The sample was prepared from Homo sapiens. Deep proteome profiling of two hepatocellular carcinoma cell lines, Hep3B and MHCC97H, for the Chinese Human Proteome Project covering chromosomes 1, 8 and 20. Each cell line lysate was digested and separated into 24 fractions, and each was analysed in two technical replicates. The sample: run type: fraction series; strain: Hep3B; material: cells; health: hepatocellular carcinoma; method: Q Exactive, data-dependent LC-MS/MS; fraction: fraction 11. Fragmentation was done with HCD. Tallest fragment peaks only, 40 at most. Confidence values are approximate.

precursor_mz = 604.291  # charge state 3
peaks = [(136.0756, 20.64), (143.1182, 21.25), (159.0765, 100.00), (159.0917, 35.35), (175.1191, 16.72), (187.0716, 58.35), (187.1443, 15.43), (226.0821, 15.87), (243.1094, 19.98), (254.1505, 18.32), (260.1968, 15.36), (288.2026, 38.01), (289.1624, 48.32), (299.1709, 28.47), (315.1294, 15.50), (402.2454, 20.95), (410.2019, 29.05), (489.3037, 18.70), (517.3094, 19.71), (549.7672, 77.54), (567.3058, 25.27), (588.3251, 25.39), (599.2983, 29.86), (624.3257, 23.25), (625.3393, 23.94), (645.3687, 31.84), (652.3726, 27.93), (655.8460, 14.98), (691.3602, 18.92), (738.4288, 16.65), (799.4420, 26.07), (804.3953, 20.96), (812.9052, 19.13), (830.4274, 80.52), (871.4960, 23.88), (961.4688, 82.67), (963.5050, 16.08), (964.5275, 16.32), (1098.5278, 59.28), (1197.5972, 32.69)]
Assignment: DAENAIVHMGGQWLGGR [99%]
Modified residues: none | Share of listed intensity explained: 64% | Cleavages seen: 11 of 16 | Taxon: Homo sapiens | Stretches of unproven order: D1-A2, E3-N4, G10-Q12
Explained peaks: [(175.1191, "y1+"), (289.1624, "y3+"), (402.2454, "y4+"), (588.3251, "y5+"), (830.4274, "y8+"), (961.4688, "y9+"), (1098.5278, "y10+"), (549.7672, "y10++"), (1197.5972, "y11+"), (599.2983, "y11++"), (655.8460, "y12++"), (691.3602, "y13++"), (812.9052, "y15++"), (187.0716, "b2+"), (804.3953, "y15-NH3++"), (159.0765, "a2+"), (243.1094, "internal-GGQ"), (299.1709, "internal-NAI"), (315.1294, "internal-AEN"), (159.0917, "W immonium")]